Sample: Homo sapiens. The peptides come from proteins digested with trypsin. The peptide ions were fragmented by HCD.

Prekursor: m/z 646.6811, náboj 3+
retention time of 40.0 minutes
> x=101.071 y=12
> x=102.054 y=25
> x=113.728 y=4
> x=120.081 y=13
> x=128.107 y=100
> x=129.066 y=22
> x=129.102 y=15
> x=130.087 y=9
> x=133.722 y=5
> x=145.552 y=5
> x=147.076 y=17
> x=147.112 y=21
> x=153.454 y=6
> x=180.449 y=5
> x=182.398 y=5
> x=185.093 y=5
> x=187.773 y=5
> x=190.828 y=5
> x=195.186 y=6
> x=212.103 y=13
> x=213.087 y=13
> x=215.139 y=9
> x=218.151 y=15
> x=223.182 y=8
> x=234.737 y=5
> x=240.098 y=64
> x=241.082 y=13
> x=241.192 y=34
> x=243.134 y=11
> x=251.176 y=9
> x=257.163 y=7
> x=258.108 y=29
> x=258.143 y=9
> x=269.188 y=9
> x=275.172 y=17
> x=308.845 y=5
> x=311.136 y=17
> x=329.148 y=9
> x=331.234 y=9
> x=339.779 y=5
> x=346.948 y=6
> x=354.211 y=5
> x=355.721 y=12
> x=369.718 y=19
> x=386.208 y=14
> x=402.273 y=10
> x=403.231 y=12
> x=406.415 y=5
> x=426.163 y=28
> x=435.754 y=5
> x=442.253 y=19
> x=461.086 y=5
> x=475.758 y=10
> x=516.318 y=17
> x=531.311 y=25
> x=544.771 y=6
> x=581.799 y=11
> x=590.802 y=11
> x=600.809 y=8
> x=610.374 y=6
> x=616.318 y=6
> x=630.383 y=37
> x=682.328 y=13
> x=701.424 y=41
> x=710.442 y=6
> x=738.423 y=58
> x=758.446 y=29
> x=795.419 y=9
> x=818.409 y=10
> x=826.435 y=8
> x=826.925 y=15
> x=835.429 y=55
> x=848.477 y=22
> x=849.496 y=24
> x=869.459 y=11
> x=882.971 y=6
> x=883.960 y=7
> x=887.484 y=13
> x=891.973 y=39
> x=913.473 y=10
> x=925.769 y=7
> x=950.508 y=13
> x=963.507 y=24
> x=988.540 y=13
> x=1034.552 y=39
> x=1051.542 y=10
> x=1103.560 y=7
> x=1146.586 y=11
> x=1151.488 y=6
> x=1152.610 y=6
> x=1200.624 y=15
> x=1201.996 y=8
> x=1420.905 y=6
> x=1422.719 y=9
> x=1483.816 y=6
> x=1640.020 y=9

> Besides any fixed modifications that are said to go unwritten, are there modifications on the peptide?
Yes, this peptide has acetylation on the N-terminus.

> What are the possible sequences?
(ac)-LLGRQQPDTELEIQQK (prob. 0.99)

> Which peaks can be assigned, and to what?
101.07,imm(Q)
102.05,imm(E)
128.11,a(1)
129.10,y(1)-H2O
130.09,y(1)-NH3
147.11,y(1)
185.09,PD-CO internal
213.09,PD internal
215.14,EL-CO internal
241.19,a(2)
243.13,EL internal
251.18,b(2)-H2O
257.16,y(2)-H2O
258.14,y(2)-NH3
269.19,b(2)
275.17,y(2)
369.72,b(6)++
386.21,y(3)-NH3
403.23,y(3)
475.76,b(8)++
516.32,y(4)
581.80,b(10)-H2O++
590.80,b(10)++
600.81,y(10)++
610.37,b(5)
738.42,b(6)
758.45,y(6)
826.44,y(14)-H2O++
826.93,y(14)-NH3++
835.43,y(14)++
882.97,y(15)-H2O++
887.48,y(7)
891.97,y(15)++
950.51,b(8)
988.54,y(8)
1103.56,y(9)
1200.62,y(10)
1422.72,b(12)

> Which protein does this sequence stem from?
Isoleucine--tRNA ligase, mitochondrial (IARS2, Q9NSE4), residues 75 to 90.

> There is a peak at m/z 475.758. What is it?
m/z: 475.758 | Ion: b(8)++ | Description: the first 8 residues (LLGRQQPD), charge 2+

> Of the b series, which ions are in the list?
b2, b5, b6, b8, b10 and b12.

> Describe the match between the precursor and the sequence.
theoretical_mz=646.6812; error=-0.2 ppm.